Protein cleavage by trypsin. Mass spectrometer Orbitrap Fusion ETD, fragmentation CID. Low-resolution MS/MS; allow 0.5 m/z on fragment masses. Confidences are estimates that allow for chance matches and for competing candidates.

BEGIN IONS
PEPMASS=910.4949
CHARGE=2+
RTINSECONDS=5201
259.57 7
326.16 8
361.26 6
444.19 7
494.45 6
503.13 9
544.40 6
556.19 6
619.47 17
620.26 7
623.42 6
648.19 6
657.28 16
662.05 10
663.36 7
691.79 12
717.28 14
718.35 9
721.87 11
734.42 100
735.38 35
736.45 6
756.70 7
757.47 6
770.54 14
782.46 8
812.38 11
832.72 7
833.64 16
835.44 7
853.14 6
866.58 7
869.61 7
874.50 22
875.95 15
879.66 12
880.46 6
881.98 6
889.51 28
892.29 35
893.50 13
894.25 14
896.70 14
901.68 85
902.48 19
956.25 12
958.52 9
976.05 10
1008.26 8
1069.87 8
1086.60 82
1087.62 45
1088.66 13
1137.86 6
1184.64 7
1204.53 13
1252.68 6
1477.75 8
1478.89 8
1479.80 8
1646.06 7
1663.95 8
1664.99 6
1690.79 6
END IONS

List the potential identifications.
RWIYDTSKLASGVPAR
Estimated probability: 99%
Other candidates: -

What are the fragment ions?
b2-17 (326.16), b4 (619.47), y7 (657.28), b5-17 (717.28), b5-17 M+1 (718.35), b5 (734.42), b5 M+1 (735.38), y8 (770.54), y15^2 (832.72), b6 (835.44), p-18^2 (901.68), y11 (1086.60), y11 M+1 (1087.62), y12-17 (1184.64), y14 or b13 (1477.75), y15 (1663.95), y15 M+1 (1664.99)

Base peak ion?
The ion b5 gives the peak at m/z 734.42; it corresponds to the first 5 residues (RWIYD), charge 1+.